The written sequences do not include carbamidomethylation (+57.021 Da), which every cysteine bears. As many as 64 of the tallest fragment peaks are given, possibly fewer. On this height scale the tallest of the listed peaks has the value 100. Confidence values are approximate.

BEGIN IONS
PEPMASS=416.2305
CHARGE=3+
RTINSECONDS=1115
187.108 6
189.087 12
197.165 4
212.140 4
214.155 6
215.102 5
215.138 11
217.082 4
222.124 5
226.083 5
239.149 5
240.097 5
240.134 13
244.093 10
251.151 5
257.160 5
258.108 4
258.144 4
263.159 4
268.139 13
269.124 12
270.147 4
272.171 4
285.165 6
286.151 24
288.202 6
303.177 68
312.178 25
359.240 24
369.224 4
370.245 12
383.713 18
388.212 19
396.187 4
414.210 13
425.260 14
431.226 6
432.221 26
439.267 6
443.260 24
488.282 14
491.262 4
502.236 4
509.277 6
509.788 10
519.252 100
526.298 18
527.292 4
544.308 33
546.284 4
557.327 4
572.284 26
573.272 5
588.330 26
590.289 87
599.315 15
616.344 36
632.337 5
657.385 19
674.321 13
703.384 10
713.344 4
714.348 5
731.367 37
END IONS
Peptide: KQISSLASEQR
Probability: 99%
PTMs: none | Elemental formula: C51H91N17O19 | Theoretical neutral mass: 1245.6677 Da | Intensity explained: 50% | Protein: Uncharacterized protein (LMXM_23_0080, E9AW08) | Location: 160-170 | Taxon: Leishmania mexicana | Neutral mass: 1245.670 Da
Peak assignments:
| m/z | ion |
|---|---|
| 303.177 | y2 |
| 432.221 | y3 |
| 519.252 | y4 |
| 590.289 | y5 |
| 257.160 | b2 |
| 370.245 | b3 |
| 544.308 | b5 |
| 285.165 | y2-H2O |
| 286.151 | y2-NH3 |
| 414.210 | y3-H2O |
| 572.284 | y5-H2O |
| 239.149 | b2-H2O |
| 240.134 | b2-NH3 |
| 439.267 | b4-H2O |
| 526.298 | b5-H2O |
| 189.087 | int SE-CO |
| 217.082 | int SE |
| 240.097 | int EQ-H2O |
| 258.108 | int EQ |

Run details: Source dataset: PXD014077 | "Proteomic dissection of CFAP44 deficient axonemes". organism=Leishmania mexicana MHOM/GT/2001/U1103. Sample details: strain: MHOM/GT/2001/U1103 Cas9 T7; material: flagellar skeletons (axonemes) of promastigotes; genotype: parental (Cas9 T7); extract: detergent- and salt-insoluble flagellar skeleton fraction. The digestion used trypsin. Fragmentation: HCD; instrument: Q Exactive.